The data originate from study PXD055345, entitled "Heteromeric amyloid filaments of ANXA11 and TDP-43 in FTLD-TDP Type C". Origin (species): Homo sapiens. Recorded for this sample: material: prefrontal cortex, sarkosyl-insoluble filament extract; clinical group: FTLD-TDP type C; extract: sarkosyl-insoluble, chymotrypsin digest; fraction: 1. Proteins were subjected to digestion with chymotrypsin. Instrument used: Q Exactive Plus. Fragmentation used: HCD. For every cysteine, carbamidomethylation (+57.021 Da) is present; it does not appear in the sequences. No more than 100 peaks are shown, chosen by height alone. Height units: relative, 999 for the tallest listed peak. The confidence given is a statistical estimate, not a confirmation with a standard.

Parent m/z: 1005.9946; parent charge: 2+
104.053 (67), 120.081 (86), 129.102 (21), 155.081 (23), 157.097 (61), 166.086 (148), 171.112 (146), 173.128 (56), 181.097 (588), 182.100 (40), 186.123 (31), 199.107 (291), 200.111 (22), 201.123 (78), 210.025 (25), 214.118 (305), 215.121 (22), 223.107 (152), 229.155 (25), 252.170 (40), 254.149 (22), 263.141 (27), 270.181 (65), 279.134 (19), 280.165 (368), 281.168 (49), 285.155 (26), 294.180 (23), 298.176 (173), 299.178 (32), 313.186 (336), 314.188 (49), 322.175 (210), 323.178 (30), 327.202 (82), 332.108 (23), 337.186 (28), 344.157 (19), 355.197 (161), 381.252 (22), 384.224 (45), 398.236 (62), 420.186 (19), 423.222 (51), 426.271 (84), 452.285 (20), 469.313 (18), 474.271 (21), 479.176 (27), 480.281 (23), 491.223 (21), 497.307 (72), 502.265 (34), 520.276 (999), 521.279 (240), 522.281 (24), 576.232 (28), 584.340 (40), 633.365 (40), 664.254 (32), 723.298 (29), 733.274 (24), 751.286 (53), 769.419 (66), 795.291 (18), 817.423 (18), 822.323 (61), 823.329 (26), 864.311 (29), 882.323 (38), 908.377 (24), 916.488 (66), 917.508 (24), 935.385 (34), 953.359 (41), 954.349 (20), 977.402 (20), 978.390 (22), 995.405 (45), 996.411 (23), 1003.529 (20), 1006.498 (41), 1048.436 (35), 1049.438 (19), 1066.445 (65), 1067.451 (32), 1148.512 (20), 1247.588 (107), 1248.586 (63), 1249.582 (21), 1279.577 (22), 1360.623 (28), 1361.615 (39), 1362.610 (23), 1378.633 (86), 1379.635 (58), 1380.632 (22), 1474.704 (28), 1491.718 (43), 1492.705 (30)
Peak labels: 166.09 = y1, 223.11 = y2, 322.18 = y3, 423.22 = y4, 520.28 = y5, 633.37 = y6, 214.12 = b2, 313.19 = b3, 426.27 = b4, 497.31 = b5, 584.34 = b6, 769.42 = b8, 916.49 = b9, 1003.53 = b10, 1247.59 = b12, 1378.63 = b13, 1491.72 = b14, 502.27 = y5-H2O, 480.28 = b5-NH3, 1360.62 = b13-H2O, 186.12 = a2, 469.31 = a5, 129.10 = VG-CO internal, 157.10 = VG internal, 171.11 = PT-CO internal, 173.13 = TV-CO internal, 181.10 = PT-H2O internal, 199.11 = PT internal, 201.12 = TV internal, 280.17 = PTV-H2O internal, 298.18 = PTV internal, 327.20 = NVI internal, 332.11 = SED internal, 344.16 = ASGQ internal, 355.20 = PTVG internal, 398.24 = NVIA internal, 420.19 = SGQF internal, 479.18 = FSED internal, 104.05 = Imm-M, 120.08 = Imm-F, 182.10 = PT-H2O internal isotope, 200.11 = PT internal isotope, 215.12 = b2 isotope, 281.17 = PTV-H2O internal isotope, 299.18 = PTV internal isotope, 314.19 = b3 isotope, 323.18 = y3 isotope, 521.28 = y5 isotope, 522.28 = y5 2nd isotope, 1248.59 = b12 isotope, 1249.58 = b12 2nd isotope, 1361.62 = b13-H2O isotope, 1362.61 = b13-H2O 2nd isotope, 1379.64 = b13 isotope, 1380.63 = b13 2nd isotope
Possible peptides:
- VNVIASGQFSEDMIPTVGF [near certain]
Error: -1.1 ppm | Bonds covered: 15 of 18 | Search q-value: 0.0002 | Neutral mass: 2009.975 Da | Order taken from the database: V1-N2, G7-Q8, E11-D12